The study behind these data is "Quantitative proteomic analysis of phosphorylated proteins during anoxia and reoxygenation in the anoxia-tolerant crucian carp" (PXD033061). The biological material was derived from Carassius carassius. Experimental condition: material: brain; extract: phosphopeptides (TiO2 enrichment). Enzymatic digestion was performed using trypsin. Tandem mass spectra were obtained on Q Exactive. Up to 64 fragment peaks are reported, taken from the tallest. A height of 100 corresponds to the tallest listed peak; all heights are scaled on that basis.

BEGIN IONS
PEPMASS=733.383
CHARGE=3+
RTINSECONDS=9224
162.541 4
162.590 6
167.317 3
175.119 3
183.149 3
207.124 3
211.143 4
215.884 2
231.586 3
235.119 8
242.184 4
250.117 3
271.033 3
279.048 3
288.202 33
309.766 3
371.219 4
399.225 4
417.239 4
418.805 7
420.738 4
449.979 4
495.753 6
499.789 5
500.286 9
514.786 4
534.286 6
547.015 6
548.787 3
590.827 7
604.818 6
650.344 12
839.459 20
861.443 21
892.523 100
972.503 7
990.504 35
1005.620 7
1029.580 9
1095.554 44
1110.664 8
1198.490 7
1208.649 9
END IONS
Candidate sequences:
1) LKES[Phospho]PLLPHLPLLS[Phospho]PDLR [90%]
Modifications: phosphorylation on S4 and phosphorylation on S14; Formula: C95H162N24O31P2; Explained intensity: 69%; Backbone bonds with an ion: 7 of 17; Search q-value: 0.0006; Precursor neutral mass: 2197.127 Da
Fragment assignments: 175.119 y1+ | 183.149 internal-PL-CO | 207.124 internal-PH-CO | 211.143 internal-PL | 235.119 internal-PH | 242.184 b2+ | 288.202 y2+ | 495.753 y8++ | 500.286 y4+ | 604.818 b10++ | 861.443 b7+ | 892.523 y8-H3PO4+ | 972.503 y8-H2O+ | 990.504 y8+ | 1005.620 y9-H3PO4+ | 1095.554 b9+ | 1110.664 b10-H3PO4+ | 1208.649 b10+